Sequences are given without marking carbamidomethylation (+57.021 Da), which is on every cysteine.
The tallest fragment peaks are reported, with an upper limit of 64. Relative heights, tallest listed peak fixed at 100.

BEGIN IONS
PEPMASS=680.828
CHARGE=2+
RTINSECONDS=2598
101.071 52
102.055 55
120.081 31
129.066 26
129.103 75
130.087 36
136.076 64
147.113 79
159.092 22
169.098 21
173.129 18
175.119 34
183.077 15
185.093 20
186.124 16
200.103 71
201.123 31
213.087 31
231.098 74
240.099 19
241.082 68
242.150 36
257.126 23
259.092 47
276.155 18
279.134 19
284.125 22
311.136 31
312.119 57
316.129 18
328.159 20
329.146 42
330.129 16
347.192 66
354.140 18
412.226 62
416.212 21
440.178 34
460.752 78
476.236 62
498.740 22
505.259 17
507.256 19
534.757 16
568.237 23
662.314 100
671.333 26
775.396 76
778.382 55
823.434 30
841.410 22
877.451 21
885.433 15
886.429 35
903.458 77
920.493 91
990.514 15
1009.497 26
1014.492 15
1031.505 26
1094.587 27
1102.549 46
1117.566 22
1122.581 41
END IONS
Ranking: {"EEAQQLWEAEK": 0.99}
Modifications: none | Formula: C59H89N15O22 | Calculated monoisotopic mass: 1359.6307 Da | Protein: Protein-tyrosine kinase 2-beta (Ptk2b, Q9QVP9) | Position in protein: 791-801 | Observed mass: 1359.641 Da | Residues whose order the peaks leave open: none
Annotation: y1 147.113; y2 276.155; y3 347.192; y4 476.236; y5 662.314; y6 775.396; y7 903.458; y8 1031.505; y9 1102.549; b2 259.092; b3 330.129; y1-H2O 129.103; y1-NH3 130.087; y7-NH3 886.429; y8-NH3 1014.492; y8-H2O^2 507.256; b2-H2O 241.082; b3-H2O 312.119; b4-H2O 440.178; b5-H2O 568.237; a1 102.055; a2 231.098; internal-AQ 200.103; internal-QL 242.150; internal-QQ 257.126; internal-EAQ-H2O 311.136; internal-WE 316.129; internal-AQQ 328.159; internal-EAQ 329.146; Imm-Q 101.071; Imm-W 159.092

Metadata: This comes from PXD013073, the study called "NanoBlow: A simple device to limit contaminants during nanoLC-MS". Sample species: Mus musculus. Protease used: trypsin. Mass spectrometer: Q Exactive. Fragmentation method: HCD.